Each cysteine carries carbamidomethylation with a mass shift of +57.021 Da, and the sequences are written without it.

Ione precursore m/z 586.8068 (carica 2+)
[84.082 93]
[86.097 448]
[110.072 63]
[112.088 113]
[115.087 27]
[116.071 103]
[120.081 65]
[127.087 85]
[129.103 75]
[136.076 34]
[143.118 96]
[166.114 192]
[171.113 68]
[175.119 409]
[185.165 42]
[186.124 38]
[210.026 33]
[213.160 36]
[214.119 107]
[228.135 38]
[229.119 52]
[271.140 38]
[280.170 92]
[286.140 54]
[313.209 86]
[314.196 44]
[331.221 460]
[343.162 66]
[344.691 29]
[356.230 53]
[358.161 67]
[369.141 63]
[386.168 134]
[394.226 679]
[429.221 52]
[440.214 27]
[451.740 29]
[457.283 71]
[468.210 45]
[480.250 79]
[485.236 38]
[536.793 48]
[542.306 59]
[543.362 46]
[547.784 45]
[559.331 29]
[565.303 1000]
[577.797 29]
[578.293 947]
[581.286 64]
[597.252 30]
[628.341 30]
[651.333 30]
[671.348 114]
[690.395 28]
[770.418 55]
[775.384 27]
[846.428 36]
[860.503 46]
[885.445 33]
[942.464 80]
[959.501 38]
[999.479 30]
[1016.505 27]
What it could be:
  (+43.01)-GLGDVEIDRR (75%)
Neutral mass: 1171.599 Da
Peak assignments: 175.119 is y1 | 331.221 is y2 | 559.331 is y4 | 344.691 is y5^2+ | 394.226 is y6^2+ | 451.740 is y7^2+ | 959.501 is y8 | 480.250 is y8^2+ | 536.793 is y9^2+ | 214.119 is b2 | 271.140 is b3 | 386.168 is b4 | 485.236 is b5 | 313.209 is y2-H2O | 314.196 is y2-NH3 | 429.221 is y3-NH3 | 542.306 is y4-NH3 | 671.348 is y5-NH3 | 770.418 is y6-NH3 | 885.445 is y7-NH3 | 942.464 is y8-NH3 | 186.124 is a2 | 577.797 is p-H2O^2+ | 578.293 is p-NH3^2+ | 143.118 is internal-LG-CO | 171.113 is internal-LG | 229.119 is internal-VE | 286.140 is internal-LGD | 358.161 is internal-EID | 86.097 is imm. L/I | 112.088 is imm. R-NH3

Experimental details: The sample originates from Candidatus Nitrospira inopinata. The peptides result from digestion with trypsin. Data were collected with HCD fragmentation on Q Exactive HF.